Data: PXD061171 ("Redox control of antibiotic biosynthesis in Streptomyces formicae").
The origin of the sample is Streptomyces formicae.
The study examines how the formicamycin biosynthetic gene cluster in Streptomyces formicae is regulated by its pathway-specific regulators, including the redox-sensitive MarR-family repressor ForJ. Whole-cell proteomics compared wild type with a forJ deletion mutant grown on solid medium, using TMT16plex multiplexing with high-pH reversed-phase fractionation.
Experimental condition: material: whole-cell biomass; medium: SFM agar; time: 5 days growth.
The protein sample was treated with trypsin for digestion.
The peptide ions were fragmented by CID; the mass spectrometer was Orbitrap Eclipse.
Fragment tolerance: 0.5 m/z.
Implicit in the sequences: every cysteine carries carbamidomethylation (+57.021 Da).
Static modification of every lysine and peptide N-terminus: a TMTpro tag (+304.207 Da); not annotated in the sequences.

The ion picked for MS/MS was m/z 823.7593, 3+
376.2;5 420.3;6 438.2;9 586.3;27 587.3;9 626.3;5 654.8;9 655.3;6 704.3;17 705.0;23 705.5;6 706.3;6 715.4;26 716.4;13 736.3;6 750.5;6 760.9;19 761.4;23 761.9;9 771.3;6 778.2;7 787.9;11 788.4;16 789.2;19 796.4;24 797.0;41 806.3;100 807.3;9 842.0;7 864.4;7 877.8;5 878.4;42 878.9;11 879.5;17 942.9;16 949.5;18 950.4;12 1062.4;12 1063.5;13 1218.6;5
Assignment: ASATTQGSGWGVLAYEPLSNR - 0.90
PTMs: only the fixed ones
Formula: C102[13C]7H170N28[15N]2O35
Monoisotopic mass: 2468.2620 Da
Error: -2.4 ppm
Intensity explained: 44%
Bonds covered: 9 of 20
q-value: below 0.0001
From protein: Superoxide dismutase (KY5_2762, A0A291Q7L3)
Residues: 124-144
Protein's organism: Streptomyces formicae
Interpreted peaks:
586.3 y5
587.3 y5 isotope
626.3 b10^2+
654.8 b11^2+
704.3 b12^2+
715.4 y6
716.4 y6 isotope
736.3 b5
760.9 b13^2+
787.9 b14-18^2+ or b14-17^2+
796.4 b14^2+
864.4 b6
878.4 y7
942.9 b16^2+
949.5 y8
950.4 y8 isotope
1062.4 y9
1218.6 y11